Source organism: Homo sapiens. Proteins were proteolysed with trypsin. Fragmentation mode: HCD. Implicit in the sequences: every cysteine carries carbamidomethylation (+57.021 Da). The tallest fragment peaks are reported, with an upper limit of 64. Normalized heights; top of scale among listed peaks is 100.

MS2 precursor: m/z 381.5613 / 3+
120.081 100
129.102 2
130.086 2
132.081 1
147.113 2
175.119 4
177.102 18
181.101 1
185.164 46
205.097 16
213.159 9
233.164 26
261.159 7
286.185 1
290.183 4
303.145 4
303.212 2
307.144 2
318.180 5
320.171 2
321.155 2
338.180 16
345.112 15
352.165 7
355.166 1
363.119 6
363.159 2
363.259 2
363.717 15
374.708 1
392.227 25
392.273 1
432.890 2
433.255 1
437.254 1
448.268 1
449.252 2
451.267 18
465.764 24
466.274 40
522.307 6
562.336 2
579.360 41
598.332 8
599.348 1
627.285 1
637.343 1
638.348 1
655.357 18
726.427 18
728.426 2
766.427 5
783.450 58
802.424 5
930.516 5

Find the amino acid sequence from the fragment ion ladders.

Converting the precursor at m/z 381.5613 (3+) to neutral mass gives 1141.662 Da.

y series, C-terminal end first, starting from the mass of water plus a proton (19.018):
y1 147.113: +128.095 = K
y2 303.212: +156.099 = R
y3 466.274: +163.062 = Y
y4 579.360: +113.086 = L/I
y5 726.427: +147.067 = F
y6 783.450: +57.023 = G
y7 930.516: +147.066 = F
Taking the last y ion from MH+ leaves 212.15 = a gap that could be L/I + V

From these steps alone: [212.15 Da]FGFLYRK. L stands for leucine or isoleucine, which have the same mass.

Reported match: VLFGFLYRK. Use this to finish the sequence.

212.15: VL, 212.152 by calculation
Peptide mass: 1141.665 Da (calculated).

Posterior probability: 99%
Fragment annotation: imm. F (120.081); y1-H2O (129.102); y1-NH3 (130.086); y1 (147.113); internal-FG-CO (177.102); a2 (185.164); internal-FG (205.097); b2 (213.159); internal-LF-CO (233.164); internal-LF (261.159); y2-NH3 (286.185); y4 2+ (290.183); y2 (303.212); internal-LFG (318.180); internal-YR (320.171); internal-FGF (352.165); y5 2+ (363.717); y6 2+ (392.227); internal-LYR (433.255); y3-H2O (448.268); y3-NH3 (449.252); y7 2+ (465.764); y3 (466.274); y8 2+ (522.307); y4-NH3 (562.336); y4 (579.360); y5 (726.427); y6-NH3 (766.427); y6 (783.450); y7 (930.516)